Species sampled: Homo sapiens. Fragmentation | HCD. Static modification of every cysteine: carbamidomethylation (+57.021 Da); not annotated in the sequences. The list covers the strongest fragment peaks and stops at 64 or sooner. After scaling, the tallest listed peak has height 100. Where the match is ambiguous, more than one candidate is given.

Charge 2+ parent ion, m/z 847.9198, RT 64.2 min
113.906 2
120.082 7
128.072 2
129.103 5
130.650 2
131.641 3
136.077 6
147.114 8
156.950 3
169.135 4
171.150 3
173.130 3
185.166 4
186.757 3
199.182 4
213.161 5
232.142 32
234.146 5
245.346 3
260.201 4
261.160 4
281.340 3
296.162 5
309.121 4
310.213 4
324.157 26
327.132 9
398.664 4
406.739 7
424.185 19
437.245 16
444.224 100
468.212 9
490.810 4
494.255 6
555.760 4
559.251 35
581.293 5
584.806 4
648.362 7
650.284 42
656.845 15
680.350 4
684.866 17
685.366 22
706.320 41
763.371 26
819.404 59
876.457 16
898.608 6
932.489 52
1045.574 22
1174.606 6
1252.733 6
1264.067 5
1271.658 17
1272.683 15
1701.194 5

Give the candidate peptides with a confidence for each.
1. [Gln->pyro-Glu]-QASGPPEIILFDPDGR 0.90

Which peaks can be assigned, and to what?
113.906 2 ?
120.082 7 imm F
128.072 2 ?
129.103 5 ?
130.650 2 ?
131.641 3 ?
136.077 6 ?
147.114 8 ?
156.950 3 ?
169.135 4 ?
171.150 3 ?
173.130 3 ?
185.166 4 ?
186.757 3 ?
199.182 4 ?
213.161 5 ?
232.142 32 y2
234.146 5 ?
245.346 3 ?
260.201 4 ?
261.160 4 internal-LF
281.340 3 ?
296.162 5 ?
309.121 4 b4-18
310.213 4 ?
324.157 26 internal-PPE
327.132 9 b4
398.664 4 ?
406.739 7 ?
424.185 19 b5
437.245 16 internal-PPEI
444.224 100 y4
468.212 9 ?
490.810 4 ?
494.255 6 ?
555.760 4 ?
559.251 35 y5
581.293 5 ?
584.806 4 ?
648.362 7 ?
650.284 42 b7
656.845 15 ?
680.350 4 ?
684.866 17 y12(2+)
685.366 22 y12(2+) M+1
706.320 41 y6
763.371 26 b8
819.404 59 y7
876.457 16 b9
898.608 6 ?
932.489 52 y8
1045.574 22 y9
1174.606 6 ?
1252.733 6 ?
1264.067 5 ?
1271.658 17 ?
1272.683 15 ?
1701.194 5 ?

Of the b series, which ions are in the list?
b4, b5, b7, b8 and b9.

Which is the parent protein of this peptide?
Calcium-activated chloride channel regulator 2 (CLCA2, Q9UQC9), residues 531 to 546.